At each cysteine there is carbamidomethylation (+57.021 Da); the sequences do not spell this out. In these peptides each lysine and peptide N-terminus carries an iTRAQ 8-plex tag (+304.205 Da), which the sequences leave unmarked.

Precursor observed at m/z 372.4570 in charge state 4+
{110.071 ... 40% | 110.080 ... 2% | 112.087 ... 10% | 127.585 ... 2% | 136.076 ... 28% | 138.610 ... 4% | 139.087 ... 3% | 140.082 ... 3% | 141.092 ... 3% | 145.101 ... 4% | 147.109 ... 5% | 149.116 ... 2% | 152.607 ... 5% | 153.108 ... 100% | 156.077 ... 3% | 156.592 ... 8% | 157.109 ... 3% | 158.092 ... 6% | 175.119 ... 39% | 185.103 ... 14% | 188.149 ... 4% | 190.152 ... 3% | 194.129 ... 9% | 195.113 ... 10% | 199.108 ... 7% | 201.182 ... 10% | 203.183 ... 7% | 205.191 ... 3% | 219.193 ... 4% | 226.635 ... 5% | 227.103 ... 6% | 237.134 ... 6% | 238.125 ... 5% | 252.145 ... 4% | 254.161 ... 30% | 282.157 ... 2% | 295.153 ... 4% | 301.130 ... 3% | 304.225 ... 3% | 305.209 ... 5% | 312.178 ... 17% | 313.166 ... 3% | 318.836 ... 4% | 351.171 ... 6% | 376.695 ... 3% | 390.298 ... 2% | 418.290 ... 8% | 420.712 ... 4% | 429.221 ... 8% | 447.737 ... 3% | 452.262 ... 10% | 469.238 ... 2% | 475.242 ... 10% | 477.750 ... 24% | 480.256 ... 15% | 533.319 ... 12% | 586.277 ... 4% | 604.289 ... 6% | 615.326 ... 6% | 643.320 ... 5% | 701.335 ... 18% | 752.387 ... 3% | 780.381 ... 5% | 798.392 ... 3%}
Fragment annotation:
y1 +R	175.119
y2 +H	312.178
y2^2+	156.592
y3 +Y	475.242
y3^2+	238.125
y4 +E	604.289
y5 +P	701.335
y5^2+	351.171
y6^2+ +R	429.221
y7^2+ +P	477.750
y7^3+	318.836
b1 +L	418.290
b2 +D	533.319
y1-18	157.109
y1-17	158.092
y2-17	295.153
y4-18	586.277
y6-17^2+	420.712
y7-17^2+	469.238
a1	390.298
int(PE-28)	199.108
int(PE)	227.103
int(PR)	254.161
int(YH)	301.130
int(PRPE)	480.256
int(PRPEY)	643.320
int(PRPEYH)	780.381
imm H	110.071
imm R-17	112.087
imm Y	136.076
Likeliest peptide: LDPRPEYHR
Reliability: 99%
Modifications: only the fixed ones
Chemical formula: C59[13C]7H103N20[15N]O18
Calculated mass: 1485.7995 Da
Matched intensity: 57%
Neutral mass: 1485.799 Da

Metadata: The sample was taken from Capra hircus. Sample conditions: strain: Anhui white goat; material: ovary; itraq mix: prepubertal and pubertal ovaries. Peptides were produced with trypsin as the protease. Mass spectrometer: Q Exactive HF.